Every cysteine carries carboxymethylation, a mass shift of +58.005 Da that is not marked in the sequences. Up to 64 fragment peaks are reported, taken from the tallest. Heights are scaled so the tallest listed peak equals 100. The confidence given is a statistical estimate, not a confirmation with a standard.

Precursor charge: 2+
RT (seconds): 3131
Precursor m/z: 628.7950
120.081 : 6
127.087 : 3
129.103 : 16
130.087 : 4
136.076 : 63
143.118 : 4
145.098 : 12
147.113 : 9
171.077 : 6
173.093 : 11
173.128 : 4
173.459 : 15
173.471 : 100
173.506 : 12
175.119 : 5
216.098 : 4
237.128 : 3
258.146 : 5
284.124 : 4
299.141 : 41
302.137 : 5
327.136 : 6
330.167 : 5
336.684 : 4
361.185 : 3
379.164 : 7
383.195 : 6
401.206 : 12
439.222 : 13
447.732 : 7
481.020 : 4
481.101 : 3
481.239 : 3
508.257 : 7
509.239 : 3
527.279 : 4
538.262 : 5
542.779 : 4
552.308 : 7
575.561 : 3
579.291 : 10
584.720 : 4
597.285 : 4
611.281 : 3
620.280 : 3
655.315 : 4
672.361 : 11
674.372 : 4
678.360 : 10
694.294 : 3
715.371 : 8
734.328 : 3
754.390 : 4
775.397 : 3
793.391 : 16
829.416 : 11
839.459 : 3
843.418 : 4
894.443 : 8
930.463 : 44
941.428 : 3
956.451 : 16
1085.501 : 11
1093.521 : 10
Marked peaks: y1-H2O at 129.103, y1-NH3 at 130.087, imm Y at 136.076, y1 at 147.113, y2-H2O at 258.146, a2 at 299.141, b2 at 327.136, int(YTN) at 379.164, y3 at 439.222, y8-H2O 2+ at 538.262, y4 at 552.308, parent-NH3 2+ at 620.280, y5 at 715.371, y6 at 829.416, y7 at 930.463, y8 at 1093.521
Peptide call: YYTNYLYEK - 99%
Formula: C61H81N11O18 | Error: -0.5 ppm | Share of listed intensity explained: 39% | Bonds covered: 7 of 8 | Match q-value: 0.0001 | Source protein: GTPase, IMAP family member 4 (GIMAP4, A0A8D0I2N2) | Residues: 219-227 | Precursor neutral mass: 1255.575 Da
Further peaks fit a co-eluting peptide: TAEYDVAFGER, charge 2, m/z 629.29; its peaks: b2 at 173.093, y1 at 175.119, b3 at 302.137, y3 at 361.185, y4 at 508.257, y5 at 579.291, y6 at 678.360, y7 at 793.391, y8 at 956.451, y9 at 1085.501

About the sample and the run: Taxonomy: Sus scrofa. Conditions of this sample: material: vocal fold; treatment: native (not decellularized). Cleaved with trypsin. Spectra from Orbitrap Fusion.